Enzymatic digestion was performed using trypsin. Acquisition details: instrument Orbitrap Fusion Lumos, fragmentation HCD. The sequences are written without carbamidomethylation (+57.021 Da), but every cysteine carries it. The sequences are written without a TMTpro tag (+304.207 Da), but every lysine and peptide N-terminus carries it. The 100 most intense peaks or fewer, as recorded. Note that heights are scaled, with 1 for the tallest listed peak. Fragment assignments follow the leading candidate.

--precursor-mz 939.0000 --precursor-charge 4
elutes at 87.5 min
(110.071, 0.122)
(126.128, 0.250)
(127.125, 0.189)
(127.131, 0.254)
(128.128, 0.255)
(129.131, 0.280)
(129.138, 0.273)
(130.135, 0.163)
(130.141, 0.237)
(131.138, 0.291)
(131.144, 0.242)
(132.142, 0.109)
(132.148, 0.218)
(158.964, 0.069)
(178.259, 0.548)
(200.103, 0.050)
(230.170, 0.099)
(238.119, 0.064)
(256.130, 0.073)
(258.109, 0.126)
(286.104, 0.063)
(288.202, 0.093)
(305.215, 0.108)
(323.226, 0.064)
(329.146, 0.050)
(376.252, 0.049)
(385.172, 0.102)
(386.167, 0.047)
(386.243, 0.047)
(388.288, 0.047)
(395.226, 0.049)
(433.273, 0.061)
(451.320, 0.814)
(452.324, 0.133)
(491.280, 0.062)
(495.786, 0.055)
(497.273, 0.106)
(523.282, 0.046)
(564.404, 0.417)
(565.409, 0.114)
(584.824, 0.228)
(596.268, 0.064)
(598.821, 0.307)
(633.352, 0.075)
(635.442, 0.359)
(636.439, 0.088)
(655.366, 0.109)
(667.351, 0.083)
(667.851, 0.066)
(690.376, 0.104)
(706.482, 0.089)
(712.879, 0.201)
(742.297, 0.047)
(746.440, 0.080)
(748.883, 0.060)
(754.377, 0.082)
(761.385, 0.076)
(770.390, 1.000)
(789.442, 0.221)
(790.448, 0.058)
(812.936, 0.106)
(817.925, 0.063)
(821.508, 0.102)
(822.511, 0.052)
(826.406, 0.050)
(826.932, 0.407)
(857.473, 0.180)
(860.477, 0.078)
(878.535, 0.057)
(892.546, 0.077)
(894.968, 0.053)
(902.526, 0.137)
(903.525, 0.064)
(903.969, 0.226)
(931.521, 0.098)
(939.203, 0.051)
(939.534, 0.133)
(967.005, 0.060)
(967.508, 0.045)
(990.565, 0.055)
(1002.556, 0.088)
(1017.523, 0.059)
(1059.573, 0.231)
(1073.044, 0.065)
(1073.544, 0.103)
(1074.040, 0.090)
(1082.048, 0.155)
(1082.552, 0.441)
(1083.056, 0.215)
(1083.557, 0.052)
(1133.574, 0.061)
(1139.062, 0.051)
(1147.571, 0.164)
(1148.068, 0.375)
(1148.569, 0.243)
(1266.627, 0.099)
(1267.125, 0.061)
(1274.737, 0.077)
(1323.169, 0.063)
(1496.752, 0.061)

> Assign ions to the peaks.
451.320 = y1 +K; 564.404 = y2 +I; 635.442 = y3 +A; 706.482 = y4 +A; 821.508 = y5 +D; 892.546 = y6 +A; 860.477 = y14^2; 433.273 = b1 +Q; 633.352 = b3 +AE; 690.376 = b4 +G; 789.442 = b5 +V; 902.526 = b6 +L; 1496.752 = b11; 967.005 = b15^2; 1017.523 = b16^2 +T; 1082.048 = b17^2 +E; 1147.571 = b18^2 +M; 1059.573 = b8-NH3; 1073.044 = b17-H2O^2; 1073.544 = b17-NH3^2; 1139.062 = b18-NH3^2; 1266.627 = b21-NH3^2; 1323.169 = b22-NH3^2; 238.119 = internal PGT-H2O; 256.130 = internal PGT; 258.109 = internal AEG; 329.146 = internal AADA; 386.167 = internal QAAD; 497.273 = internal PGTLQ; 110.071 = H immonium; 305.215 = tag ion; 126.128 = reporter ion; 127.125 = reporter ion; 127.131 = reporter ion; 128.128 = reporter ion; 129.131 = reporter ion; 129.138 = reporter ion; 130.135 = reporter ion; 130.141 = reporter ion; 131.138 = reporter ion; 131.144 = reporter ion; 132.142 = reporter ion; 132.148 = reporter ion; 452.324 = y1 M+1; 565.409 = y2 M+1; 636.439 = y3 M+1; 790.448 = b5 M+1; 822.511 = y5 M+1; 903.525 = b6 M+1; 967.508 = b15^2 M+1; 1074.040 = b17-NH3^2 M+1; 1148.068 = b18^2 M+1; 1148.569 = b18^2 M+2; 1267.125 = b21-NH3^2 M+1

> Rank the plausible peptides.
QAEGVLSSQEYVLSHTEMPGTLQAADAAIK [99%]

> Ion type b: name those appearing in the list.
b1, b3, b4, b5, b6, b11, b15, b16, b17 and b18.

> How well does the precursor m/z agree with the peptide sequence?
Calculated m/z 938.9970 implies an error of +3.2 ppm.

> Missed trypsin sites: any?
Missed sites: 0.

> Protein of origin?
Spectrin beta chain (Sptbn2, Q68FG2), residues 1183 to 1212.